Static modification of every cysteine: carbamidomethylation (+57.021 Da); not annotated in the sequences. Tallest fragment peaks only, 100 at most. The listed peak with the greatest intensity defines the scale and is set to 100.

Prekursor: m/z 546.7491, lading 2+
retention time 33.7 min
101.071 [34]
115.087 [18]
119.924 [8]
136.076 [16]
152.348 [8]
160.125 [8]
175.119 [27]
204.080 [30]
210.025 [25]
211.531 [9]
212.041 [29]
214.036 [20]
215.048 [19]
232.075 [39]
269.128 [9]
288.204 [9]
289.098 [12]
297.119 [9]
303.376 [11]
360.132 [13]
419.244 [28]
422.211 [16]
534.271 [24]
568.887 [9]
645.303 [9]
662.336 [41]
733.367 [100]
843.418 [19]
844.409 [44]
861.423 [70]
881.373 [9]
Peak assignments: y1+ +R = 175.119, y2+ +L = 288.204, y3+ +M = 419.244, y4+ +D = 534.271, y5+ +Q = 662.336, y6+ +A = 733.367, y7+ +Q = 861.423, b2+ +AC = 232.075, b3+ +Q = 360.132, y5-NH3+ = 645.303, y7-H2O+ = 843.418, y7-NH3+ = 844.409, y7-H2O++ = 422.211, a2+ = 204.080, internal CQ = 289.098, immonium Q = 101.071
Interpretation: ACQAQDMLR
Reliability: very strong
Runners-up: -
Formula: C42H73N15O15S2
Calculated monoisotopic mass: 1091.4852 Da
Error: -1.4 ppm
Matched intensity: 71%
Order taken from the database: A1-C2

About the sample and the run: Proteins were proteolysed with trypsin. Instrument and fragmentation method: Q Exactive, HCD.